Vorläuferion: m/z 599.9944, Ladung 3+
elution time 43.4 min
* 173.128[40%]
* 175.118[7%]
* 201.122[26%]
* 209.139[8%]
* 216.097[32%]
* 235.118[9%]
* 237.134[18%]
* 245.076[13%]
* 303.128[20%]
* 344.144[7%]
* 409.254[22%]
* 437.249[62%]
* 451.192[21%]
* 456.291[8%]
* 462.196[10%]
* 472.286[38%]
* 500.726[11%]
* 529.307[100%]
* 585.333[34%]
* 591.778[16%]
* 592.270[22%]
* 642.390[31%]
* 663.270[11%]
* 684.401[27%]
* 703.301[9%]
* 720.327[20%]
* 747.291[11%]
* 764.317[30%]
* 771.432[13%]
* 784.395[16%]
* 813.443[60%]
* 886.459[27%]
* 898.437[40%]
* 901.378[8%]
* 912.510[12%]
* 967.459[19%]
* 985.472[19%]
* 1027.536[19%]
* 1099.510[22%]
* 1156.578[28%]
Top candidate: RTVVEVEVDEIGPSLR
Assignment confidence: confident, 99%
Alternatives: -
Chemical formula: C77H132N22O27; Calculated mass: 1796.9632 Da; Mass error: -1.0 ppm; Share of listed intensity explained: 52%; Bond coverage: 10 of 15; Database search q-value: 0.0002; Neutral mass: 1796.961 Da; Residues whose order the peaks leave open: R1-V4, P13-L15
Peak annotations: 175.118 -> y1, 472.286 -> y4, 529.307 -> y5, 642.390 -> y6, 771.432 -> y7, 886.459 -> y8, 456.291 -> b4, 585.333 -> b5, 684.401 -> b6, 813.443 -> b7, 912.510 -> b8, 1027.536 -> b9, 1156.578 -> b10, 173.128 -> internal TV-CO, 201.122 -> internal TV, 245.076 -> internal DE, 344.144 -> internal EVD

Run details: Sample origin: Mycolicibacterium smegmatis. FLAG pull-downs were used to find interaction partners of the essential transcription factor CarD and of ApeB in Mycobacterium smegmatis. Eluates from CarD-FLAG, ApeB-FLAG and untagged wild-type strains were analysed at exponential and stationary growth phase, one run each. Experimental condition: material: cells; genotype: CarD-FLAG; treatment: anhydrotetracycline induction; dose: 1 ng/mL anhydrotetracycline; time: exponential phase (6 h); medium: Middlebrook 7H9 with 0.2% glycerol and 0.05% Tween 80; extract: anti-FLAG immunoprecipitation eluate. The sample was digested using trypsin. Instrument used: Orbitrap Fusion Lumos. Fragmentation used: HCD.